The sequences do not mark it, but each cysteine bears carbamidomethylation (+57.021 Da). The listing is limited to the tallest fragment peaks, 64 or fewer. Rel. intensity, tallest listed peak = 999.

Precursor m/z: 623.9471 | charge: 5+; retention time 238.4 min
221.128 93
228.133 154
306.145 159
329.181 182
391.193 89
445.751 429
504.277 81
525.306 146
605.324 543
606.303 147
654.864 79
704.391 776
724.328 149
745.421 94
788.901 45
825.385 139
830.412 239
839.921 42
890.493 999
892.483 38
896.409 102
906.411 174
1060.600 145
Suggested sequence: AGVTPVVFDKNPEIGGLLTFGIPEFKLEK, weak
Measured neutral mass: 3114.699 Da
Identified fragments:
221.128 93 unknown
228.133 154 b3
306.145 159 int. TFG
329.181 182 b4
391.193 89 unknown
445.751 429 y7++
504.277 81 unknown
525.306 146 b6
605.324 543 unknown
606.303 147 unknown
654.864 79 y11++
704.391 776 unknown
724.328 149 unknown
745.421 94 unknown
788.901 45 unknown
825.385 139 unknown
830.412 239 unknown
839.921 42 unknown
890.493 999 y7
892.483 38 unknown
896.409 102 unknown
906.411 174 unknown
1060.600 145 y9

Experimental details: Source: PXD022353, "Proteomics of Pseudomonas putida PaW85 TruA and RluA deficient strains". The sample derives from Pseudomonas putida KT2440. Sample conditions: strain: PaW85 (KT2440 isogenic); material: whole cells; genotype: rluA deletion; medium: M9 glucose + casamino acids; time: mid-log phase. Peptides were produced with trypsin as the protease. Acquisition instrument: LTQ Orbitrap XL.